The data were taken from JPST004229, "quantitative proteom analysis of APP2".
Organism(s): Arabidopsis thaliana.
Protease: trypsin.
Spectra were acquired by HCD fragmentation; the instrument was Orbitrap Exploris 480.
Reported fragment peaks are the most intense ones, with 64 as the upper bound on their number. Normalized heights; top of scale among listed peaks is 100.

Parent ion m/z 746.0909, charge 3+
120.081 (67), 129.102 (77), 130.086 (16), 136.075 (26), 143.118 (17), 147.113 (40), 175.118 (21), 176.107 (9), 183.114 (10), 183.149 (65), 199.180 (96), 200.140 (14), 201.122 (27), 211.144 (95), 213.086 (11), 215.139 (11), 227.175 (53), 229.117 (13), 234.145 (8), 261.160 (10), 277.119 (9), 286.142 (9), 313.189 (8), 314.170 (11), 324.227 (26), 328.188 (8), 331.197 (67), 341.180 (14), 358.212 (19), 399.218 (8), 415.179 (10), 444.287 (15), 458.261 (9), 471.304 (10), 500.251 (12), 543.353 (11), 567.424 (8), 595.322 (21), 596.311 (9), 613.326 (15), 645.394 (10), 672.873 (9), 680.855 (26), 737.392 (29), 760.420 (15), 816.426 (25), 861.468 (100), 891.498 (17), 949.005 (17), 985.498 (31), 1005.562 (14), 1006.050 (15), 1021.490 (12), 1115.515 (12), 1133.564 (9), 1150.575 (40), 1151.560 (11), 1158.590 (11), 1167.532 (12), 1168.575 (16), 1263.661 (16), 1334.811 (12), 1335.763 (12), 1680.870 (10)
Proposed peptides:
- LIIDEGGGFPDKPVAAIVLPSK (confidence 90%)
Calculated monoisotopic mass: 2235.2515 Da; Mass error: -0.3 ppm; Intensity explained: 39%; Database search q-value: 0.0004; Precursor neutral mass: 2235.251 Da; Order not shown by the fragments: E5-F9, P10-I17
What each peak is: 120.081 is imm F, 129.102 is y1-H2O, 130.086 is y1-NH3, 147.113 is y1, 199.180 is a2, 227.175 is b2, 234.145 is y2, 313.189 is y3-H2O, 314.170 is y3-NH3, 331.197 is y3, 341.180 is int. PDK, 444.287 is y4, 543.353 is y5, 737.392 is b8-H2O, 891.498 is y18^2, 949.005 is y19^2, 1005.562 is y20^2, 1334.811 is y13